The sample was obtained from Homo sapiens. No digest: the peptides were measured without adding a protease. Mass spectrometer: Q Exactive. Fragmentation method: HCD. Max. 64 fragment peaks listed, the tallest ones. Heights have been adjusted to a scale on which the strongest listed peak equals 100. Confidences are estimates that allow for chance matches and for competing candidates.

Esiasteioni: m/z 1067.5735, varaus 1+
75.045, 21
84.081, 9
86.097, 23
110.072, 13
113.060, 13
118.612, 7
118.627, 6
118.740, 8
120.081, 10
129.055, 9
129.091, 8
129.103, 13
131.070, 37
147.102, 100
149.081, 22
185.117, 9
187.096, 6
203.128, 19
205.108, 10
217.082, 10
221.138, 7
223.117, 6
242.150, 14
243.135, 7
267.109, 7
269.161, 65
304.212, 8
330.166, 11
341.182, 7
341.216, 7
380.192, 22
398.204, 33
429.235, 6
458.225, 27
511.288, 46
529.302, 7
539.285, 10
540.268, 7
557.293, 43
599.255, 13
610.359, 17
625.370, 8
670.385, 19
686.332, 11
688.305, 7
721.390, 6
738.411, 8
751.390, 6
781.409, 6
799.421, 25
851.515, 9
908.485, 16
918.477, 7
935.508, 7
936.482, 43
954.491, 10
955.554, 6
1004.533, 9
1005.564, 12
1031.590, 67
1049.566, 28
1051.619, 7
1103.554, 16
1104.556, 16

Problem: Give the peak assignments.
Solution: 86.10: immonium L/I, 110.07: immonium H, 217.08: b2, 242.15: IQ internal, 243.14: EI internal, 267.11: EH internal, 269.16: y2, 330.17: b3, 341.22: IQV internal, 380.19: y3-H2O, 398.20: y3, 458.23: b4, 511.29: y4, 529.30: a5, 539.29: b5-H2O, 540.27: b5-NH3, 557.29: b5, 610.36: y5, 721.39: y6-NH3, 738.41: y6, 781.41: b7-H2O, 799.42: b7, 908.49: a8, 918.48: b8-H2O, 936.48: b8, 1049.57: p-H2O

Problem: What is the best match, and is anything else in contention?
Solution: SEIQVLEHL (0.99)

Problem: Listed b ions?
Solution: b2, b3, b4, b5, b7 and b8.

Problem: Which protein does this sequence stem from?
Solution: Dual specificity protein kinase CLK1 (CLK1, P49759), residues 205 to 213 (other genes whose proteins hold it: 1).